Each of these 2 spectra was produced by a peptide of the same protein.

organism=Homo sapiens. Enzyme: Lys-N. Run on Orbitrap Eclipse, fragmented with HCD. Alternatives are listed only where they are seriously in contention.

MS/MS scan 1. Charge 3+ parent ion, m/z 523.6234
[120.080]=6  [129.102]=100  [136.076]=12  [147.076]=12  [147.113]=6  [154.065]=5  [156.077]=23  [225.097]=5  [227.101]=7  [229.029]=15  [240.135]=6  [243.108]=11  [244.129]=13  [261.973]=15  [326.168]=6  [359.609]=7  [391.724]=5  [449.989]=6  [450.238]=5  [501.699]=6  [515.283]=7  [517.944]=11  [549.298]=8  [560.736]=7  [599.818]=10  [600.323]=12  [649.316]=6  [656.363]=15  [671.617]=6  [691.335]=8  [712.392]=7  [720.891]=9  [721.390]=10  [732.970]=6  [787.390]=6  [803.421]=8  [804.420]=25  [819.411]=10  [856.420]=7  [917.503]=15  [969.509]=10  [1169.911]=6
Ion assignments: y1 = 156.077, y2 = 243.108, y7 = 856.420, y8 = 969.509, y9++ = 549.298, y10++ = 599.818, y11++ = 656.363, y12++ = 720.891, y2-H2O = 225.097, b2-H2O = 240.135, p-NH3+++ = 517.944, y10++ M+1 = 600.323, y12++ M+1 = 721.390
Sequence: KEITKLNEELKSH, probability 0.99

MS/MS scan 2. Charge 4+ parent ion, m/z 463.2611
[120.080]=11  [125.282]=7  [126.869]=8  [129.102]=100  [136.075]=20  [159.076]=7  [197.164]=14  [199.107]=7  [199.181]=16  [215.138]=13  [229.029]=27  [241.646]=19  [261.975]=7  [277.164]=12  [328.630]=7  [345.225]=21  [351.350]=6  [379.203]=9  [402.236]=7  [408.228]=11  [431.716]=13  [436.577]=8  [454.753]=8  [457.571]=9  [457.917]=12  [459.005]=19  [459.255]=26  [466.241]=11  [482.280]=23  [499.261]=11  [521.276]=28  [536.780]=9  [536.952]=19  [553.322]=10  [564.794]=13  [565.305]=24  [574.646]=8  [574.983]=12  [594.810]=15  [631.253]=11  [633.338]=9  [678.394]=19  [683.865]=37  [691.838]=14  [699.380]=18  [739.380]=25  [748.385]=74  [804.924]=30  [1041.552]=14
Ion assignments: y3 = 345.225, y4 = 482.280, y4++ = 241.646, y5 = 553.322, y5++ = 277.164, y7 = 739.380, y11++ = 633.338, y12++ = 683.865, y13++ = 748.385, y13+++ = 499.261, y14++ = 804.924, y14+++ = 536.952, y15+++ = 574.646, p-NH3++++ = 459.005, p-NH3++++ M+1 = 459.255, y15+++ M+1 = 574.983
Sequence: KLLETERQLGEAHGRL, probability 0.99

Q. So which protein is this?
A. Early endosome antigen 1 (EEA1, Q15075).

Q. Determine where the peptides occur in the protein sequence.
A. KLLETERQLGEAHGRL (422-437), KEITKLNEELKSH (1138-1150).

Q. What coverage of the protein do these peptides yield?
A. 29 of 1411 residues covered (2%).